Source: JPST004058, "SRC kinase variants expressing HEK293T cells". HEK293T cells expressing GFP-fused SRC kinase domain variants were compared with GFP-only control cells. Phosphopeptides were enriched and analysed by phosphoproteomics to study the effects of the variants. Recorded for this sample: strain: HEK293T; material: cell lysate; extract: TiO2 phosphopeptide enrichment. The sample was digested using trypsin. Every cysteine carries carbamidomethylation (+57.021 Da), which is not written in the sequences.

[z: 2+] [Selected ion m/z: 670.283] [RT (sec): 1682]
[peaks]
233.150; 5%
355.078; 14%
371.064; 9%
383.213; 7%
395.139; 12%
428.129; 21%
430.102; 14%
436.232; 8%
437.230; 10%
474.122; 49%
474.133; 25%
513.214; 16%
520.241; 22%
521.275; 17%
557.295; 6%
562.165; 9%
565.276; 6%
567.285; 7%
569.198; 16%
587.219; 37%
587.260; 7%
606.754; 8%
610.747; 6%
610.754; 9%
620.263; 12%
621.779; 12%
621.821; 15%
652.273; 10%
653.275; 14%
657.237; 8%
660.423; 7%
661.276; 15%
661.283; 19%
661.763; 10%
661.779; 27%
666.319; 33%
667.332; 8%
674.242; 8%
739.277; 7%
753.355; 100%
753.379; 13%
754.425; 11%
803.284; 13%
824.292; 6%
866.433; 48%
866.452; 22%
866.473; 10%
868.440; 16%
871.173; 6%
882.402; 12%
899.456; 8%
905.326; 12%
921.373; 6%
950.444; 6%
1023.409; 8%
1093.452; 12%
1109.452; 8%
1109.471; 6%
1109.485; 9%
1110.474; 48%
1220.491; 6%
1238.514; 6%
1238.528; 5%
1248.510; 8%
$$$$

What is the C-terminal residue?
Arginine, R.

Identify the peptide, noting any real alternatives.
TEY[Phospho]ISTEFNR
Posterior probability: 99%

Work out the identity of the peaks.
- y3, 436.232
- b3, 474.122
- y4, 565.276
- b4-H2O, 569.198
- b4, 587.219
- y9-H2O^2, 610.754
- precursor-H2O^2, 661.276
- precursor-NH3^2, 661.763
- y5, 666.319
- b5, 674.242
- y6, 753.355
- y7, 866.433
- y8, 1109.471
- y9-H2O, 1220.491
- y9, 1238.514